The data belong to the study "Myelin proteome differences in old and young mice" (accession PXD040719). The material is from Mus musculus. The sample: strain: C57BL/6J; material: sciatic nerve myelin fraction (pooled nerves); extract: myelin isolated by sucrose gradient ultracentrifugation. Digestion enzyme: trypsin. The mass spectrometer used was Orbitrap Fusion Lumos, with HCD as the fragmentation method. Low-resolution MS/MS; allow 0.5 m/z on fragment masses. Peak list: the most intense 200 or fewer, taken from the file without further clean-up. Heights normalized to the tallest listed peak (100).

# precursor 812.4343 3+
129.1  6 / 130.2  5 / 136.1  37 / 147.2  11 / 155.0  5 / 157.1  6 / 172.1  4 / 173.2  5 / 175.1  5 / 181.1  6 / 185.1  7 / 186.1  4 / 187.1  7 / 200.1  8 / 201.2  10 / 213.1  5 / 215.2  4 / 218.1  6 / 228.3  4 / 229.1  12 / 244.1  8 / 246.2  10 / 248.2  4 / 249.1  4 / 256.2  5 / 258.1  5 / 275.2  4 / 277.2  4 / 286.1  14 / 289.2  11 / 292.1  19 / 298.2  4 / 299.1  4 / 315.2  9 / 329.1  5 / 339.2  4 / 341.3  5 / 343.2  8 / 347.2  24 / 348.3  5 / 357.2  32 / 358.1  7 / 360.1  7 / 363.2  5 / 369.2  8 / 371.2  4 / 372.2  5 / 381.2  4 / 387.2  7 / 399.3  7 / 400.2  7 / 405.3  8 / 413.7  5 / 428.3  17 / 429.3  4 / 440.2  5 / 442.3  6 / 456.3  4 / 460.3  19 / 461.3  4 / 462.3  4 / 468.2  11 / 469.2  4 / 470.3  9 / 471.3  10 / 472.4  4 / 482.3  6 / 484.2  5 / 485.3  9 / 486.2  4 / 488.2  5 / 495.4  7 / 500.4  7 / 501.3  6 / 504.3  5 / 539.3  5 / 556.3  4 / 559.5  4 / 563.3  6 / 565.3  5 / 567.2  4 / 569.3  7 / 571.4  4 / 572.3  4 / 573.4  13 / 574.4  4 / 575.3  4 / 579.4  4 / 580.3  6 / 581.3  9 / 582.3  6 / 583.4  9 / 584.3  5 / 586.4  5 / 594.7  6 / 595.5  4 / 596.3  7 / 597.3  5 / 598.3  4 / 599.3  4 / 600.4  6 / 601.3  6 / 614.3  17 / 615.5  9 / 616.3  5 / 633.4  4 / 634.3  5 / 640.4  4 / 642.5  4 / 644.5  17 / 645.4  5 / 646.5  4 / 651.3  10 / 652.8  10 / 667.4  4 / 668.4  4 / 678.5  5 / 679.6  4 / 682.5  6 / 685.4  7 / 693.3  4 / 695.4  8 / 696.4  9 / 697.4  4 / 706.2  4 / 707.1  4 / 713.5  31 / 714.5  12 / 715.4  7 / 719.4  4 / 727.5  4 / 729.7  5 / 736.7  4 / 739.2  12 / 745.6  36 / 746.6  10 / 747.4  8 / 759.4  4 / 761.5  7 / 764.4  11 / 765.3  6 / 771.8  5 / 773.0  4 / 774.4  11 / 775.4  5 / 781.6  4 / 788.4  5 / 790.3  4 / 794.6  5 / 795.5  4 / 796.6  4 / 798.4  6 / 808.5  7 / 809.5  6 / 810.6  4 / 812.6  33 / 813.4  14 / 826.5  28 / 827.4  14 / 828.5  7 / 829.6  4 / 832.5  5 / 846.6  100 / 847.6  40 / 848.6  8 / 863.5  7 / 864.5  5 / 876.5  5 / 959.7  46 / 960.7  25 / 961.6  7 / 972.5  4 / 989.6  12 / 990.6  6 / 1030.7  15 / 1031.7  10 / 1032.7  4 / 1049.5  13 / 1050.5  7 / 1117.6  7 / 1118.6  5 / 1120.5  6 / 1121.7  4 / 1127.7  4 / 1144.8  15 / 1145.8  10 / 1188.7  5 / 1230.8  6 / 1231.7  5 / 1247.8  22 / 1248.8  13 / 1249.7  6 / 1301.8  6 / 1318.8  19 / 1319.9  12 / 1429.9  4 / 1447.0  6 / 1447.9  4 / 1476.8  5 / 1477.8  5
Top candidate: LDQAGEVLYQACNAITTAILTVK
How sure: 99%
Could also be: none
Formula: C107H179N27O35S | Bonds covered: 21 of 22 | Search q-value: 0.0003 | Source protein: Titin (Ttn, A2ASS6) | Location: 13249-13271 | Taxon: Mus musculus | Order not shown by the fragments: L1-D2
Assignments:
ion	m/z
Y immonium	136.1
y1	147.2
a2	201.2
b2	229.1
y2	246.2
y3	347.2
b3	357.2
b3 M+1	358.1
b4	428.3
b4 M+1	429.3
y4	460.3
y4 M+1	461.3
b5-NH3	468.2
b5-NH3 M+1	469.2
b5	485.3
y5	573.4
y5 M+1	574.4
b6	614.3
y6	644.5
y6 M+1	645.4
b7-NH3	696.4
b7-NH3 M+1	697.4
b7	713.5
b7 M+1	714.5
y7-H2O	727.5
b14++	739.2
y7	745.6
y7 M+1	746.6
b8	826.5
b8 M+1	827.4
y8	846.6
y8 M+1	847.6
y9	959.7
y9 M+1	960.7
b9	989.6
b9 M+1	990.6
y10	1030.7
y10 M+1	1031.7
b10	1117.6
b10 M+1	1118.6
y11	1144.8
y11 M+1	1145.8
b11	1188.7
y12	1247.8
y12 M+1	1248.8
y13	1318.8
y13 M+1	1319.9
b14	1476.8
b14 M+1	1477.8